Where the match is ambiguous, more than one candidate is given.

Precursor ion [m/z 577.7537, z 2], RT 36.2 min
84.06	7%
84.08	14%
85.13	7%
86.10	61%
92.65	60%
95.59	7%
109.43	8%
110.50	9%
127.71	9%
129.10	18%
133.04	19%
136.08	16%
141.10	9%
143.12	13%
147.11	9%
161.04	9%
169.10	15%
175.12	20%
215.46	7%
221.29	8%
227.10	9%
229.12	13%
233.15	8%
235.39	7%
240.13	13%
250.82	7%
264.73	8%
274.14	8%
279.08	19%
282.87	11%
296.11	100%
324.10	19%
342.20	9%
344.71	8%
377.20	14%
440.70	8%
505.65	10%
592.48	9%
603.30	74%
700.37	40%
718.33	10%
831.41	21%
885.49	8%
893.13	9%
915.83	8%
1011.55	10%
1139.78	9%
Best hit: C[Carbamidomethyl]YLDPETEK
Match confidence: confident
Elemental formula: C49H75N11O19S; Monoisotopic mass: 1153.4961 Da; Source protein: Desmoplakin b (LOC115591463, A0A671W225); Residues: 3602-3610; Protein's organism: Sparus aurata; Order not shown by the fragments: C1-Y2, P5-E6, T7-E8
Assigned peaks:
ion	m/z
imm. K-NH3	84.08
imm. L/I	86.10
y1-H2O	129.10
a1	133.04
imm. Y	136.08
y1	147.11
int. PE	227.10
int. LD	229.12
a2	296.11
b2	324.10
y3	377.20
y5	603.30
y6	718.33
y7	831.41

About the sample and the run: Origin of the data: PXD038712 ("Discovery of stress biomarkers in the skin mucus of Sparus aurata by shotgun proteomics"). The analysed material came from Sparus aurata. Skin mucus diluted, solubilised with DTT/EDTA buffer, cleaned up with a 2D clean-up kit, SP3 preparation, trypsin/LysC digestion; nanoLC C18 (50 cm) on Q Exactive, positive DDA top-10 HCD. Recorded for this sample: material: skin mucus; treatment: hypoxia. Peptides were generated by digestion with trypsin. The data come from Q Exactive.